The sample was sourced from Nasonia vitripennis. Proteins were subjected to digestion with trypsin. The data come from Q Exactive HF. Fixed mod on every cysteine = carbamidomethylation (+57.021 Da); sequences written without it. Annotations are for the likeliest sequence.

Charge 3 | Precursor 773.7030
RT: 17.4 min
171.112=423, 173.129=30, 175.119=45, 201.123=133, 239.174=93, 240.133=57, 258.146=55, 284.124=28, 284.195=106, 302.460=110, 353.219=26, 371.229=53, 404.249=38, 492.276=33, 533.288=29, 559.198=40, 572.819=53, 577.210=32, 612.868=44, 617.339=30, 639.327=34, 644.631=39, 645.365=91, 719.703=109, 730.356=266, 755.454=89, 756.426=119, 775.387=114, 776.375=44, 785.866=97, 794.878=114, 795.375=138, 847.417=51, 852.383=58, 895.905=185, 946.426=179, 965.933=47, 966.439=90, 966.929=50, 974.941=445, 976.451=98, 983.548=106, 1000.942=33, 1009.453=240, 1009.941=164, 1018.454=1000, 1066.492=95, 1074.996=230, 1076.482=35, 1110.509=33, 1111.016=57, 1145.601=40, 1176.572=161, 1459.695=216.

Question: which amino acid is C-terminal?
Lysine (K).

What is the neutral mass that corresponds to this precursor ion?
2318.087 Da; that is (m/z − 1.00728) times 3.

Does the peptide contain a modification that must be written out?
Nope.

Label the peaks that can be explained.
y3 404.249
y4 533.288
y6 776.375
y7 847.417
y10 1176.572
y13 1459.695
y13^2 730.356
y14^2 794.878
y15^2 852.383
y16^2 895.905
y17^2 946.426
y18^2 974.941
y19^2 1018.454
y20^2 1074.996
y21^2 1110.509
b2 171.112
b3 284.195
b4 371.229
y2-H2O 258.146
y14-H2O^2 785.866
y18-H2O^2 965.933
y18-NH3^2 966.439
y19-H2O^2 1009.453
y19-NH3^2 1009.941
y20-NH3^2 1066.492
b4-H2O 353.219
int(IS-CO) 173.129
int(IS) 201.123
int(PAD) 284.124
y14^2+i 795.375
y21^2+i 1111.016

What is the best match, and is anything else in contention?
VAISGTSDEPADSNKANEEKEK - 99%

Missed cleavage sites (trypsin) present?
Missed cleavages: 2; C-terminal to K15 and K20.